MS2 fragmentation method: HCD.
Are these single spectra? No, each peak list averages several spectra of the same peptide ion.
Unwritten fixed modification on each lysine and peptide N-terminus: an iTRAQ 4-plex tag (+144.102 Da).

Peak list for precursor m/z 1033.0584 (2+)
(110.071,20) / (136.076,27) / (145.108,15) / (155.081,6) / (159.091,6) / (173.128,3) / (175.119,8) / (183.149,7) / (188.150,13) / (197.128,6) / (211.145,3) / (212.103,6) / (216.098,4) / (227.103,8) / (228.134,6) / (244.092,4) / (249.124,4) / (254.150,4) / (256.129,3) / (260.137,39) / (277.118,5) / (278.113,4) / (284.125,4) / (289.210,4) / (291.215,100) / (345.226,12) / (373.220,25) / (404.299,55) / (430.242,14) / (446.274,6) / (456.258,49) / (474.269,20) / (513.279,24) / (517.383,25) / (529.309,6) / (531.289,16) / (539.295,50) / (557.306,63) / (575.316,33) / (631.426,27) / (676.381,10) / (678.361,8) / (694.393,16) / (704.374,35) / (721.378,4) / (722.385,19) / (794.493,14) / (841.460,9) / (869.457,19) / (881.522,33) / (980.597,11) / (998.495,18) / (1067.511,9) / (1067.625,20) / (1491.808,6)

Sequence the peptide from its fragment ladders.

The precursor is at m/z 1033.0584, its charge is 2+, and its neutral mass is 2064.102 Da.

Stepping through the y ions from the C-terminus, beginning from water plus a proton (19.018):
y1 291.215: +272.197 = K(+144.10)
y2 404.299: +113.084 = L/I
y3 517.383: +113.084 = L/I
y4 631.426: +114.043 = N
y5 794.493: +163.067 = Y
y6 881.522: +87.029 = S
y7 980.597: +99.075 = V
y8 1067.625: +87.028 = S
Beyond the last y ion, up to the whole peptide (MH+): 997.48 = an unresolved gap

b ladder as read from the N-terminus, with a proton (1.007) as the base:
b1 260.137: +259.130 = D with the terminal +144.10
b2 373.220: +113.083 = L/I
b3 474.269: +101.049 = T
b4 575.316: +101.047 = T
b5 722.385: +147.069 = F
b6 869.457: +147.072 = F
b7 998.495: +129.038 = E

The peptide comes out as DLTTFFESVSYNLIK, calculated mass 2064.102 Da. Caveat: nothing in these steps tells L from I.

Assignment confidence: very high
Fragment annotation:
  291.215 y(1)
  404.299 y(2)
  517.383 y(3)
  631.426 y(4)
  794.493 y(5)
  881.522 y(6)
  980.597 y(7)
  1067.625 y(8)
  260.137 b(1)
  373.220 b(2)
  474.269 b(3)
  575.316 b(4)
  722.385 b(5)
  869.457 b(6)
  998.495 b(7)
  456.258 b(3)-H2O
  557.306 b(4)-H2O
  704.374 b(5)-H2O
  1067.511 b(8)-H2O
  345.226 a(2)
  446.274 a(3)
  694.393 a(5)
  841.460 a(6)
  228.134 internal-NL
  249.124 internal-TF
  277.118 internal-FE
  278.113 internal-YN
  136.076 imm Y
  145.108 intact tag